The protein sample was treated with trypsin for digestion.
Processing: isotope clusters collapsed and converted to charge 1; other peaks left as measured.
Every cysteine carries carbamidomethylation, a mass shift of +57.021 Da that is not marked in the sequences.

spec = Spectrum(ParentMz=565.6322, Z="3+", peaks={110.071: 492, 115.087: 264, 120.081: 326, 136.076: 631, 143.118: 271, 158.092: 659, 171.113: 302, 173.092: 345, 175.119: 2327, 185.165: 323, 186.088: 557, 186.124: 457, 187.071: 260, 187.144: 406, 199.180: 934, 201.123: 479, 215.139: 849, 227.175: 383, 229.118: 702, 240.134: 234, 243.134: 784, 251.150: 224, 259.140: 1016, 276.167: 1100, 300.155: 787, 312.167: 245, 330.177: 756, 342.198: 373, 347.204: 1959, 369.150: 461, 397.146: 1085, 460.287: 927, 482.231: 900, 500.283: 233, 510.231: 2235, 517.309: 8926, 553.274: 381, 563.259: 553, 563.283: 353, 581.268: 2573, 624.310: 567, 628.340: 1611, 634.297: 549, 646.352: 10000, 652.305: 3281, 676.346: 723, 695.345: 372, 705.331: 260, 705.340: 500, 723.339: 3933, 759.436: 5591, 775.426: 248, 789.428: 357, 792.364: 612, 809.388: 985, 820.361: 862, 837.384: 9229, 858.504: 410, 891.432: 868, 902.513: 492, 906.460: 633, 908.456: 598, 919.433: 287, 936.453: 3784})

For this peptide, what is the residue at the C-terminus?
Arginine (R)

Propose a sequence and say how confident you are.
SGDHLAAANVLEGLATR
Certainty: very strong
Next best: nothing close

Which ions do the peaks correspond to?
175.12 is y_1, 276.17 is y_2, 347.20 is y_3, 460.29 is y_4, 517.31 is y_5, 646.35 is y_6, 759.44 is y_7, 858.50 is y_8, 397.15 is b_4, 510.23 is b_5, 581.27 is b_6, 652.31 is b_7, 723.34 is b_8, 837.38 is b_9, 936.45 is b_10, 158.09 is y_1-NH3, 259.14 is y_2-NH3, 330.18 is y_3-NH3, 500.28 is y_5-NH3, 628.34 is y_6-H2O, 563.26 is b_6-H2O, 634.30 is b_7-H2O, 705.33 is b_8-H2O, 820.36 is b_9-NH3, 919.43 is b_10-NH3, 369.15 is a_4, 553.27 is a_6, 624.31 is a_7, 695.35 is a_8, 809.39 is a_9, 908.46 is a_10, 143.12 is int. GL-CO, 171.11 is int. GL, 173.09 is int. AT, 186.09 is int. AN, 187.07 is int. EG, 215.14 is int. LE-CO, 243.13 is int. LE, 251.15 is int. HL, 300.16 is int. LEG, 110.07 is imm(H)

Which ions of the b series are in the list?
b4, b5, b6, b7, b8, b9 and b10.